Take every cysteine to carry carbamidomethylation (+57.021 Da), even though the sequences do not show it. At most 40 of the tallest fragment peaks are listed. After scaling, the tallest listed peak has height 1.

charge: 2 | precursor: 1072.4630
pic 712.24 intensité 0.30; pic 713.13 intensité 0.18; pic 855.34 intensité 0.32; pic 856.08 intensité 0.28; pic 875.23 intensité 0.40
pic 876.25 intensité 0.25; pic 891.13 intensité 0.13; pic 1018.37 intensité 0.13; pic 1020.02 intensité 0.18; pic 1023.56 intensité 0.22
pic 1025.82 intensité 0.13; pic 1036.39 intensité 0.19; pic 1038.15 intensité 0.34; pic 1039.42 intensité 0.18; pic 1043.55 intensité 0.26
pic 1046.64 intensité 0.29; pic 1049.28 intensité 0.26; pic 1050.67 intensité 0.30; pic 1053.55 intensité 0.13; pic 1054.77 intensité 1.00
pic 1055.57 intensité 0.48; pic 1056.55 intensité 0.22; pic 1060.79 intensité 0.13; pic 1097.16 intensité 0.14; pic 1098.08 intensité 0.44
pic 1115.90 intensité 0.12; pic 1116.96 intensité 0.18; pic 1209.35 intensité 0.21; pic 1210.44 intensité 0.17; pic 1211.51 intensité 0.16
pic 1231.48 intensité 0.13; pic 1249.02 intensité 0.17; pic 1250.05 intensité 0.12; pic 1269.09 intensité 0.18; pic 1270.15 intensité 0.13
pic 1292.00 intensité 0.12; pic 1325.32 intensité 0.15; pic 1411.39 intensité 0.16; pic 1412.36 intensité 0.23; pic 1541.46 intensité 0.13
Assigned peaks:
712.24 y_5
713.13 y_5 iso1
875.23 y_6
876.25 y_6 iso1
1038.15 y_7
1209.35 y_9
1210.44 y_9 iso1
1411.39 y_11
Proposed peptide: VFDLEESDGNYYCEYIK
Conf.: 90%
Could also be: none
Modifications: only the fixed ones
Elemental formula: C96H134N20O34S
Explained intensity: 22%
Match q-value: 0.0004
Neutral mass: 2142.911 Da
Residues whose order the peaks leave open: V1-E6, S7-D8, G9-N10, C13-K17

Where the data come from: Untargeted LC-MS runs of samples labelled Opuntia (prickly pear cactus), in two groups coded E and EndoR that were acquired on different occasions. The protein sample was treated with trypsin for digestion. Which fragmentation method? CID. MS2 resolution: low (0.5 m/z tolerance).